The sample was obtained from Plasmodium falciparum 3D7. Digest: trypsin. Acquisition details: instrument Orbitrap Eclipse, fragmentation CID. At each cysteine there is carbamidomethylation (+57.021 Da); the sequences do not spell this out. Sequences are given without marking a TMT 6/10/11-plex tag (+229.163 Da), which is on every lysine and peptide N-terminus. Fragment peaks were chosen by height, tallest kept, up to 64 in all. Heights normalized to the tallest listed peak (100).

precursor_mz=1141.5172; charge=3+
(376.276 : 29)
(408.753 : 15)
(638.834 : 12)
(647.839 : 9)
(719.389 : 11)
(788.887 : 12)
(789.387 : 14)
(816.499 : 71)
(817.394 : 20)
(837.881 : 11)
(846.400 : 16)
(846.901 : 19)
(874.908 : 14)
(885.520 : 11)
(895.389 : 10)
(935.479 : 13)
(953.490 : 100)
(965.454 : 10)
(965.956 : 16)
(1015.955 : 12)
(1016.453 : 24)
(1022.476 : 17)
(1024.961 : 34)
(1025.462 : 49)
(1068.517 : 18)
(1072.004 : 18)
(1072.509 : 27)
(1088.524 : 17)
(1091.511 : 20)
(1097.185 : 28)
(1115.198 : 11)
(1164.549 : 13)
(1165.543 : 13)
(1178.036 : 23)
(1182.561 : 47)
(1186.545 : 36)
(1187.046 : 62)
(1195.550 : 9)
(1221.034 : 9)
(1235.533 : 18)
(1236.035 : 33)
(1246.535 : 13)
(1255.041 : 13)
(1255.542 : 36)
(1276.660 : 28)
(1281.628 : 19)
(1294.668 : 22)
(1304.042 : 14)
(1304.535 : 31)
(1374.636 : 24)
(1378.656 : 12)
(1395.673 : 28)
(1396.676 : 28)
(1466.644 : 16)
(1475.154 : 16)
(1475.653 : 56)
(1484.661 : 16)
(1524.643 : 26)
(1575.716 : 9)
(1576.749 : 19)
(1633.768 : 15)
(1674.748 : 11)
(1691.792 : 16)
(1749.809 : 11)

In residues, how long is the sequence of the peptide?
23 residues long.

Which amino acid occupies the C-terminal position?
K, lysine.

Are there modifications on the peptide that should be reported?
Yes. Modification list: phosphorylation on S4.

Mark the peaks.
376.276: y1+
719.389: y4+
953.490: y6+
1068.517: y7+
1182.561: y8+
1281.628: y9+
1395.673: y10+
1633.768: y12+
817.394: y12++
874.908: y13++
1024.961: y16++
816.499: b3+
408.753: b3++
1374.636: b7+
1674.748: b10+
837.881: b10++
895.389: b11++
1235.533: b17++
935.479: y6-H2O+
1164.549: y8-H2O+
1165.543: y8-NH3+
1378.656: y10-NH3+
1015.955: y16-H2O++
1016.453: y16-NH3++
1255.041: y20-H3PO4++
885.520: b4-H3PO4+
1276.660: b7-H3PO4+
638.834: b7-H3PO4++
788.887: b10-H3PO4++
1691.792: b11-H3PO4+
846.400: b11-H3PO4++
965.454: b13-H3PO4++
1022.476: b14-H3PO4++
1072.004: b15-H3PO4++
1186.545: b17-H3PO4++
1475.154: b22-H3PO4++
789.387: b10-H3PO4++ iso1
846.901: b11-H3PO4++ iso1
965.956: b13-H3PO4++ iso1
1025.462: y16++ iso1
1072.509: b15-H3PO4++ iso1
1187.046: b17-H3PO4++ iso1
1236.035: b17++ iso1
1255.542: y20-H3PO4++ iso1
1396.676: y10+ iso1

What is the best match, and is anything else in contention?
KNDS(+79.97)FEDANDDTHNVNDSFNNDK
Conf.: 99%
Could also be: -